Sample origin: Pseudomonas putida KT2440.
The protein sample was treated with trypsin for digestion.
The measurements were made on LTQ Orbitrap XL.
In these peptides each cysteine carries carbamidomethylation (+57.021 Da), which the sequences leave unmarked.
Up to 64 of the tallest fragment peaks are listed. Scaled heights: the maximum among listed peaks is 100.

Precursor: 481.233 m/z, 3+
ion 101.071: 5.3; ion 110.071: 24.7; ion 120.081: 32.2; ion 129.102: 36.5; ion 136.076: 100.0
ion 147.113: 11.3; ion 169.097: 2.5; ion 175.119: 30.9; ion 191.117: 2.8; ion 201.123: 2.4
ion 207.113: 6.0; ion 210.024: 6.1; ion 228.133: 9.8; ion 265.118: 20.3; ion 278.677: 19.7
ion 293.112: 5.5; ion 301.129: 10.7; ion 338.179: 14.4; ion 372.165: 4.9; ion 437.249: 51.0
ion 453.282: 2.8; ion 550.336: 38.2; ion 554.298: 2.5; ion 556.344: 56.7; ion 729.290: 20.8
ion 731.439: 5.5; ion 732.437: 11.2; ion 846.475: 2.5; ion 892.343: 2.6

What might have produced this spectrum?
YHAAGNDYLVYR
Match probability: 99%
Runners-up: n/a

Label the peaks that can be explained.
Imm-H 110.071; Imm-Y 136.076; y1 175.119; b2 301.129; y2 338.179; b3 372.165; y3 437.249; y4 550.336; b7 729.290; b8 892.343

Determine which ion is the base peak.
The ion Imm-Y accounts for m/z 136.076: the immonium ion of tyrosine.

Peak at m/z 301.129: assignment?
The ion b2 accounts for m/z 301.129: the first 2 residues (YH), charge 1+.

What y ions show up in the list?
y1, y2, y3 and y4.